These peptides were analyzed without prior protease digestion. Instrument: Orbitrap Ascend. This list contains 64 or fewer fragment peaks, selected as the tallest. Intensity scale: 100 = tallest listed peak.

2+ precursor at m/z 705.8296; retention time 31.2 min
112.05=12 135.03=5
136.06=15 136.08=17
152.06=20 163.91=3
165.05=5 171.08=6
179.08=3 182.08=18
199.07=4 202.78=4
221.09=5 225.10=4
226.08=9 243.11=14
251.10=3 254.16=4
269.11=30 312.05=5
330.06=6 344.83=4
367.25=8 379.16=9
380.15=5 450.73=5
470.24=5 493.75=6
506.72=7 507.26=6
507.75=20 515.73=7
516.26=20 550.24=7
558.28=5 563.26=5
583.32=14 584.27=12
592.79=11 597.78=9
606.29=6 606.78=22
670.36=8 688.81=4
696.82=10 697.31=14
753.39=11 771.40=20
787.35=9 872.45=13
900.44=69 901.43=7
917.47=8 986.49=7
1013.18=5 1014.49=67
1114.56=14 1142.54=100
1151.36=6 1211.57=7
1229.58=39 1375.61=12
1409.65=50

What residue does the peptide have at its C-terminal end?
Y, tyrosine.

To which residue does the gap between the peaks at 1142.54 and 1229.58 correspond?
The interval measures 87.04 and matches serine (S), residue mass 87.03.

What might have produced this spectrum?
LPRSESTENQSY
Posterior probability: 99%

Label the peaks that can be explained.
ion	m/z
y1 +Y	182.08
y2 +S	269.11
b3 +LPR	367.25
b5 +SE	583.32
b6 +S	670.36
b7 +T	771.40
b8 +E	900.44
b8^2	450.73
b9 +N	1014.49
b9^2	507.75
b10 +Q	1142.54
b11 +S	1229.58
y2-H2O	251.10
y3-H2O	379.16
y3-NH3	380.15
b7-H2O	753.39
b10-NH3^2	563.26
b11-H2O	1211.57
b11-H2O^2	606.29
b11-NH3^2	606.78
a8	872.45
a9	986.49
a10	1114.56
p-H2O^2	696.82
p-NH3^2	697.31
internal NQ	243.11
internal PR	254.16
internal PRSE	470.24
imm(Y)	136.08

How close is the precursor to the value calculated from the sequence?
Taking 705.8284 as the calculated m/z, the error equals +1.7 ppm.

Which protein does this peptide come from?
Erbin (ERBIN, Q96RT1), residues 1010 to 1021.